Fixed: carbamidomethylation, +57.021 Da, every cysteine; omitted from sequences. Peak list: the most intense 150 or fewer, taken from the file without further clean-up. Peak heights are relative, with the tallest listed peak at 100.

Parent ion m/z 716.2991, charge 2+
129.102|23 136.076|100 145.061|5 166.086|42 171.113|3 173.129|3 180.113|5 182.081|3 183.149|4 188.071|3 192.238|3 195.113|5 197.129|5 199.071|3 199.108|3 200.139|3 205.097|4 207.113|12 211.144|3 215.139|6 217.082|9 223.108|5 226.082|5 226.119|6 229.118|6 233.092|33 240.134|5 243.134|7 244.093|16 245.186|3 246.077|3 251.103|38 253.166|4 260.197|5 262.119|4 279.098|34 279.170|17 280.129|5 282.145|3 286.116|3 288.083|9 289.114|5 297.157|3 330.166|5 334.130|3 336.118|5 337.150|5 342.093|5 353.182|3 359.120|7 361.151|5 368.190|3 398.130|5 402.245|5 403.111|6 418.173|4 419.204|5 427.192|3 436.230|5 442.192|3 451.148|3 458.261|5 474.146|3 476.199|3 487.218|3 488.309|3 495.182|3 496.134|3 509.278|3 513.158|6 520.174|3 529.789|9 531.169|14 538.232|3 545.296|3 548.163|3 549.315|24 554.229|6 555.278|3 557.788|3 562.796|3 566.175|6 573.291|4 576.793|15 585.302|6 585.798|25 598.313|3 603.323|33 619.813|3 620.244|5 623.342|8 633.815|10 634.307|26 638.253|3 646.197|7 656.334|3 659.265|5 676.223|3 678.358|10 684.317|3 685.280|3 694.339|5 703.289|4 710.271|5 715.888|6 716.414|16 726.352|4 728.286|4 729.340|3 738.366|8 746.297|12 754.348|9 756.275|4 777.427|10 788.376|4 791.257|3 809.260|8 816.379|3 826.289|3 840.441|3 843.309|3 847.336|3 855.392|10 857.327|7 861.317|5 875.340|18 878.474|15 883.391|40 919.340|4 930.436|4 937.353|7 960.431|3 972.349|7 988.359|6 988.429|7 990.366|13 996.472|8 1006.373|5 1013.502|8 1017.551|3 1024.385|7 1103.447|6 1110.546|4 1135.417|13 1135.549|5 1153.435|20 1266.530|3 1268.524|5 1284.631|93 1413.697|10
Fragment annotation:
* 136.076 = imm Y
* 166.086 = y1
* 251.103 = a2
* 279.098 = b2
* 279.170 = y2
* 288.083 = int DGD
* 330.166 = int SEL
* 336.118 = b3
* 359.120 = int DDQ
* 403.111 = int DGDD
* 451.148 = b4
* 458.261 = int KSEL
* 474.146 = int DDQD
* 487.218 = int DQDK
* 548.163 = b5-H2O
* 566.175 = b5
* 623.342 = y5
* 676.223 = b6-H2O
* 738.366 = y6
* 791.257 = b7-H2O
* 809.260 = b7
* 919.340 = b8-H2O
* 937.353 = b8
* 1006.373 = b9-H2O
* 1024.385 = b9
* 1135.417 = b10-H2O
* 1153.435 = b10
* 1268.524 = y11
ID: YDGDDQDKSELF
Probability: 0.99
Mods: none | Share of listed intensity explained: 29% | Backbone bonds with an ion: 11 of 11 | From protein: C2H2-type domain-containing protein (znf-622, Q18037) | Residues: 263-274 | Protein's organism: Caenorhabditis elegans | Observed mass: 1430.584 Da | Termini: one end was not made by the enzyme

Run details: Source species: Caenorhabditis elegans. Conditions of this sample: strain: syp-4::ha(ie29); gfp::cosa-1(meIs8); genotype: HA-tagged SYP-4, GFP-tagged COSA-1; material: meiotic nuclei from germline; time: young adult (48 hours after L1); medium: peptone-enriched nematode growth medium with E. coli OP50; treatment: bait: anti-HA antibody (SYP-4::HA); extract: anti-HA immunoprecipitation, in-gel digestion. The protease here was chymotrypsin.